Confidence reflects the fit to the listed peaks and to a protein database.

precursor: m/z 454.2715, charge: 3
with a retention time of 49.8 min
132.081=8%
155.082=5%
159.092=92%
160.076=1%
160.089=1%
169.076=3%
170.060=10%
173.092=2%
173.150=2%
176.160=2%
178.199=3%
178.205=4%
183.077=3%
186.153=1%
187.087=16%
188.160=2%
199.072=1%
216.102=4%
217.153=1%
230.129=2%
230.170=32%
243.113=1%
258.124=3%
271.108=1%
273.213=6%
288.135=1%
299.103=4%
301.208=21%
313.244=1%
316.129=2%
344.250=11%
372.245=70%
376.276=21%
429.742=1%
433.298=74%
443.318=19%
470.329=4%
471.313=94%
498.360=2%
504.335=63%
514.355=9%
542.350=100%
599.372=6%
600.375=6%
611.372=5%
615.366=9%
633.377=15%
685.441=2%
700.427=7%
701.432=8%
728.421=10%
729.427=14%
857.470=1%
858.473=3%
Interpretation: [TMT6plex]-AAVAWEAGK[TMT6plex] (0.90)
Mods: a TMT 6/10/11-plex tag on the N-terminus and a TMT 6/10/11-plex tag on K9; Molecular formula: C57[13C]8H103N13[15N]2O16; Error: +0.8 ppm; Matched intensity: 82%; Measured neutral mass: 1359.793 Da; Residues whose order the peaks leave open: none
Ion assignments:
y1 376.276
y2 433.298
y2 2+ 217.153
y3 504.335
y4 633.377
b1 301.208
b2 372.245
b3 471.313
b4 542.350
b6 857.470
y4-H2O 615.366
a1 273.213
a2 344.250
a3 443.318
a4 514.355
int(AW-CO) 230.129
int(AW) 258.124
int(WE-CO) 288.135
int(WE) 316.129
immonium W 159.092
tag ion 230.170

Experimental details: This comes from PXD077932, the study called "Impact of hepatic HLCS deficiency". The material is from Mus musculus. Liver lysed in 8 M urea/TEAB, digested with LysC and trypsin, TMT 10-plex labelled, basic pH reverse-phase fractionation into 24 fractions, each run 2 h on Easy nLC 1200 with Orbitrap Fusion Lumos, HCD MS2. Recorded for this sample: run type: fraction series; material: liver; genotype: Hlcs floxed; time: 24 h fasted; tmt mix: eGFP-injected control and iCre-injected Hlcs liver knockout; fraction: 6. The protease here was trypsin. The instrument in this experiment was Orbitrap Fusion Lumos; ions were fragmented by HCD.